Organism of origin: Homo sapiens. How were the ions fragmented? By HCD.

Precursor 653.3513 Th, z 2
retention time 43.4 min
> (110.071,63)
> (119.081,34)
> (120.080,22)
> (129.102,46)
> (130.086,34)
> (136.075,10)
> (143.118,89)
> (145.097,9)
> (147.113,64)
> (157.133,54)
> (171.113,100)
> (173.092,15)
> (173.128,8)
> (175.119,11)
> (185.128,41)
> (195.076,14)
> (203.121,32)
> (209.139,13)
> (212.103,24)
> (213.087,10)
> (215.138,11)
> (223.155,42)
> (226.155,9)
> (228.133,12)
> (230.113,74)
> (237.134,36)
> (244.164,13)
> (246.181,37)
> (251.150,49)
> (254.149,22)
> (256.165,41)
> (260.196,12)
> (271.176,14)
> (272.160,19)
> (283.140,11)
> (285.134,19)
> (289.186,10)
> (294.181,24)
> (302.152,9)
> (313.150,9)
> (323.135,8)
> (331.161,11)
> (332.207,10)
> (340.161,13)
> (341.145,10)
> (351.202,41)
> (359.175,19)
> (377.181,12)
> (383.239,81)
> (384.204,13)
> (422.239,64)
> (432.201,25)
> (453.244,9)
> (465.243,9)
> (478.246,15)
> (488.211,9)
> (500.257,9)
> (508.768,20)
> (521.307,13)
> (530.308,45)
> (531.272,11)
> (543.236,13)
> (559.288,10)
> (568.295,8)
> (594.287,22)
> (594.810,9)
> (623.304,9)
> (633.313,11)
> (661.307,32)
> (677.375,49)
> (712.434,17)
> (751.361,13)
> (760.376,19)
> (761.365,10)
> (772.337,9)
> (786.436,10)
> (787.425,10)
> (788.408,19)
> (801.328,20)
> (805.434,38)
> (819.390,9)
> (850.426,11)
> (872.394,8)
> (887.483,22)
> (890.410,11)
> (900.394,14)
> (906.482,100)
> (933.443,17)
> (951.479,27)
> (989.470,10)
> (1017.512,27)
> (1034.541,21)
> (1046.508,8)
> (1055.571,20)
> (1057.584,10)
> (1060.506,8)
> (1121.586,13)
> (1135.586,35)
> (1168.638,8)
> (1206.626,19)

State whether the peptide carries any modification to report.
None to report.

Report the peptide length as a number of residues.
Number of residues: 11.

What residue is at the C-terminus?
Lysine, i.e. K.

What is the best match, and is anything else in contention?
VATQTQFFHVK
Match probability: 99%

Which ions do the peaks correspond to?
171.113,b2+
906.482,y7+
143.118,a2+
383.239,y3+
230.113,int TQ
147.113,y1+
110.071,imm. H
677.375,y5+
129.102,y1-H2O+
530.308,y4+
805.434,y6+
246.181,y2+
237.134,int HV
1135.586,y9+
130.086,y1-NH3+
1017.512,y8-NH3+
432.201,int FFH
212.103,int TQ-H2O
254.149,b3-H2O+
120.080,imm. F
1034.541,y8+
508.768,y8-H2O++
285.134,int FH
1206.626,y10+
272.160,b3+
788.408,y6-NH3+
173.092,int AT
244.164,a3+
209.139,int HV-CO
384.204,int FHV
377.181,int TQF
531.272,int FFHV
331.161,int TQT
559.288,y9-H2O++
145.097,int AT-CO
594.810,y10-H2O++
313.150,int TQT-H2O
568.295,y9++

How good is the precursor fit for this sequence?
The theoretical value, m/z 653.3511, yields a relative error of +0.2 ppm.

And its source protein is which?
Pyrin and HIN domain-containing protein 1 (PYHIN1, Q6K0P9), residues 243 to 253 (not unique: other genes encoding it, 1).